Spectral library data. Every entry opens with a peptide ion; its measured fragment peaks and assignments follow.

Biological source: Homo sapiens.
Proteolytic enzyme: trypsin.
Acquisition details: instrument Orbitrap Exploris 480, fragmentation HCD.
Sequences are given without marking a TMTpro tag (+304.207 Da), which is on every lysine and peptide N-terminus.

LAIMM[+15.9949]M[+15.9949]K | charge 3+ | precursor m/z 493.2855
110.0714; I=27,
120.0809; I=10,
136.0758; I=9,
139.0503; I=2,
139.0868; I=3,
150.0550; I=4,
159.0918; I=2,
167.0816; I=3,
175.1191; I=6,
187.0903; I=3,
194.6478; I=2,
197.1286; I=2,
198.0583; I=11,
203.0851; I=4,
214.0532; I=2,
215.0849; I=3,
217.0821; I=5,
230.1704; I=10,
231.0802; I=2,
232.1770; I=2,
233.1806; I=5,
245.0769; I=3,
267.6822; I=6,
279.0829; I=2 internal-MM[+15.9949],
286.6715; I=4,
295.1856; I=4,
300.6875; I=3,
304.2119; I=2,
305.2146; I=31 whole tag,
309.2006; I=10,
323.2252; I=2,
341.2002; I=3 y3-CH4SO++,
360.1035; I=2,
362.2359; I=3,
373.1996; I=2 y3++,
388.2881; I=14,
390.3039; I=13 a1,
406.2627; I=4,
406.7202; I=2,
417.2958; I=4,
418.2985; I=46 b1,
436.2527; I=5,
450.3168; I=2,
451.3200; I=40 y1,
452.2820; I=2,
461.3050; I=4,
461.3401; I=6 a2,
463.3445; I=2,
488.3314; I=5,
489.3355; I=100 b2,
507.3330; I=2,
533.3248; I=4,
534.3570; I=23 y2-CH4SO,
544.3417; I=3,
551.3500; I=2,
574.4245; I=12 a3,
598.3553; I=9 y2,
601.4163; I=3,
602.4195; I=65 b3,
617.3938; I=11,
681.3923; I=7 y3-CH4SO,
733.4600; I=16 b4,
748.4335; I=4,
812.4341; I=2 y4-CH4SO
Posterior probability: 99%

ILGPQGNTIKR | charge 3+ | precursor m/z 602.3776
110.0714; I=100,
112.0871; I=13 imm. R-NH3,
115.0522; I=8,
115.0867; I=23,
116.0707; I=12,
120.0809; I=19,
136.0759; I=26,
145.0759; I=12,
151.0959; I=9,
157.1086; I=8 y1-H2O,
158.0926; I=13 y1-NH3,
175.1191; I=94 y1,
226.1188; I=16,
230.1708; I=58,
232.1776; I=15,
233.1809; I=25,
236.1849; I=9,
305.2147; I=73 whole tag,
323.2253; I=24,
338.1827; I=28,
388.2881; I=26,
390.3039; I=37 a1,
406.2629; I=9,
418.2987; I=75 b1,
451.3200; I=34,
531.3829; I=36 b2,
538.3514; I=10,
588.4039; I=42 b3,
590.3946; I=12 y2-NH3,
637.8799; I=15 y9++,
666.3790; I=8,
694.4212; I=22 y10++,
822.5012; I=14,
822.9993; I=33,
824.5037; I=26,
992.6174; I=12 y6,
1043.5869; I=13,
1046.5969; I=9,
1047.5992; I=9,
1049.6075; I=9,
1114.6145; I=12,
1117.6224; I=8,
1118.6273; I=8,
1119.6354; I=10,
1217.7314; I=27 y8,
1227.7062; I=12,
1230.7164; I=12,
1232.7169; I=21,
1257.7261; I=11 y9-NH3,
1274.7506; I=49 y9,
1387.8336; I=40 y10,
1466.8303; I=11,
1473.8502; I=11,
1475.8636; I=10,
1477.8657; I=14,
1482.8564; I=27,
1484.8553; I=49,
1488.8752; I=17,
1490.8766; I=36,
1492.8840; I=41,
1494.8928; I=59,
1496.8905; I=40,
1513.8492; I=8,
1523.8940; I=9
Posterior probability: 99%

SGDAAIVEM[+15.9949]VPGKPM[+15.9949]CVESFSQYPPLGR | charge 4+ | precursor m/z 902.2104
120.0809; I=3 imm. F,
136.0760; I=2 imm. Y,
175.1192; I=5 y1,
185.1650; I=3 internal-IV-CO,
201.1057; I=2,
201.1234; I=3 internal-VE-CO,
213.1598; I=3 internal-IV,
229.1185; I=15 internal-VE,
230.1704; I=4,
232.1405; I=2 y2,
233.0956; I=2,
259.0744; I=2,
261.0907; I=2,
305.2149; I=7 whole tag,
318.1703; I=2,
342.2026; I=3 internal-IVE,
353.6884; I=15,
360.1590; I=2,
370.2429; I=3,
382.2449; I=2,
388.2882; I=9,
410.2305; I=26,
442.2777; I=5 y4,
459.7647; I=18,
479.2981; I=4,
490.3317; I=2 internal-GK,
518.3256; I=3,
522.3026; I=6 y5-NH3,
539.3303; I=22 y5,
559.3889; I=5,
564.2950; I=12 b3,
585.3685; I=2,
586.3795; I=2,
587.3835; I=22 internal-PGK,
635.3319; I=20 b4,
678.3745; I=5 a5,
686.4514; I=2 internal-VPGK,
702.3939; I=6 y6,
705.3659; I=7,
706.3693; I=100 b5,
791.4600; I=3 a6,
815.4766; I=5,
818.4516; I=3,
819.4531; I=59 b6,
830.4728; I=8,
858.5211; I=4,
884.4993; I=3,
917.4788; I=4 y8,
918.5276; I=7 b7,
943.5565; I=2,
950.4780; I=5,
1047.5645; I=14 b8,
1064.5520; I=2 y9,
1132.0964; I=5,
1143.6755; I=3,
1147.0735; I=3,
1151.5848; I=6 y10,
1156.0800; I=2,
1178.6055; I=4,
1361.6823; I=3 y12-H2O,
1379.6967; I=34 y12,
1433.7037; I=3,
1448.7205; I=3,
1676.8099; I=5
Posterior probability: 95%

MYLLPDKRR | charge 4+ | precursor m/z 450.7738
110.0714; I=22,
112.0871; I=14 imm. R-NH3,
115.0868; I=5,
116.0709; I=5,
120.0689; I=4,
120.0810; I=17,
136.0759; I=75 imm. Y,
158.0927; I=7 y1-NH3,
159.0916; I=5,
169.1337; I=11,
175.1191; I=74 y1,
203.0172; I=7,
230.1705; I=35,
232.1773; I=7,
233.1805; I=14,
249.1604; I=5 internal-YL-CO,
255.1790; I=13 y3+++,
268.9770; I=4,
269.9651; I=7,
270.9728; I=9,
277.1545; I=5 internal-YL,
304.2152; I=10,
305.2148; I=36 whole tag,
323.2256; I=7,
325.8720; I=4 y5+++,
346.9716; I=6,
348.2570; I=14,
352.2483; I=4,
359.2403; I=16,
372.9866; I=14,
373.7515; I=7 y3-NH3++,
382.2650; I=18 y3++,
388.2884; I=11,
404.2827; I=8,
406.2974; I=4,
408.2603; I=17 a1,
410.2536; I=5,
417.2749; I=6,
418.2986; I=7,
419.2441; I=5,
434.2933; I=11,
435.2507; I=6,
436.2549; I=96 b1,
458.2895; I=7,
479.2999; I=9 y5-H2O++,
479.7912; I=18 y5-NH3++,
488.3047; I=27 y5++,
533.3267; I=6,
538.3536; I=4,
544.8463; I=7 y6++,
571.3229; I=18 a2,
576.3307; I=8,
598.3143; I=4,
599.3184; I=100 b2,
653.3649; I=6,
674.4095; I=5 y8-NH3++,
683.4228; I=4,
684.4087; I=9 a3,
712.4025; I=33 b3,
759.4620; I=4,
797.4457; I=6,
798.4392; I=6,
802.4606; I=4,
803.4584; I=5
Posterior probability: 99%

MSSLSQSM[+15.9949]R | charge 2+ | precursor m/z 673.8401
110.0714; I=28,
112.0870; I=28 imm. R-NH3,
113.0711; I=4,
115.0866; I=10,
116.0707; I=11,
120.0810; I=4,
136.0758; I=24,
146.0638; I=8,
146.9392; I=4,
155.0818; I=7,
157.1086; I=5 y1-H2O,
158.0926; I=17 y1-NH3,
174.0585; I=19,
175.1191; I=100 y1,
185.1648; I=11,
223.0428; I=6,
226.6681; I=5,
230.1703; I=19,
232.1408; I=5,
233.1804; I=5,
255.1455; I=7,
269.1244; I=4 y4++,
272.1718; I=13,
303.1009; I=5,
305.2144; I=34 whole tag,
323.2259; I=4,
352.1983; I=8,
361.1835; I=4,
369.2249; I=4,
388.2881; I=19,
392.2469; I=7,
402.0492; I=7,
420.0602; I=35,
436.2551; I=7 b1,
451.3210; I=4,
458.0077; I=4,
461.3055; I=5,
462.0294; I=8,
515.2573; I=4,
520.1924; I=4,
523.2871; I=9 b2,
524.2475; I=5,
548.3746; I=4,
571.3034; I=4,
610.3196; I=7 b3,
630.8289; I=5,
641.3177; I=9,
641.8453; I=16 p-CH4SO++,
654.3287; I=6,
668.3562; I=12,
723.4030; I=8 b4,
741.3603; I=4,
810.4342; I=5 b5,
847.4270; I=5 y8-CH4SO,
1025.5250; I=4 b7,
1104.5167; I=4,
1109.5245; I=4,
1110.5374; I=7,
1121.4858; I=9,
1121.5377; I=10,
1122.5447; I=28,
1125.5560; I=20,
1127.5541; I=24,
1258.5182; I=4
Posterior probability: 99%

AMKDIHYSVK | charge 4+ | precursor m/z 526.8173
110.0714; I=100 imm. H,
112.0871; I=7,
115.0867; I=6,
116.0707; I=5,
120.0808; I=16,
136.0758; I=26 imm. Y,
158.0924; I=13,
166.0612; I=6,
175.1190; I=33,
195.6555; I=4,
201.1233; I=4,
215.1140; I=7,
230.1701; I=18,
232.1407; I=4,
233.1804; I=8,
251.1506; I=6,
286.1511; I=6,
301.1296; I=4,
303.1772; I=5,
305.2145; I=27 whole tag,
323.2247; I=6,
362.2359; I=4,
366.2240; I=4,
376.2518; I=8 b1,
388.2880; I=10,
390.2096; I=4,
390.3037; I=4,
392.2462; I=4,
406.2619; I=4,
418.2984; I=18,
433.7840; I=4,
436.2547; I=11,
451.3197; I=31 y1,
523.2863; I=5,
546.3558; I=12,
547.3019; I=9,
549.3387; I=14,
550.3876; I=8 y2,
583.8553; I=4,
584.3556; I=16 b5++,
616.3787; I=5,
637.4192; I=16 y3,
646.3699; I=4,
660.4003; I=7,
662.4229; I=11,
707.3184; I=4,
731.4425; I=5,
749.4576; I=6,
790.4266; I=5,
800.4823; I=9 y4,
822.4612; I=5,
847.4454; I=10,
873.4621; I=6,
878.4724; I=5,
879.4843; I=9,
890.4884; I=25,
891.4886; I=56,
894.4980; I=36,
895.5031; I=37,
896.5057; I=58,
919.4857; I=4,
923.4946; I=5,
925.5026; I=4,
926.5012; I=4
Posterior probability: 99%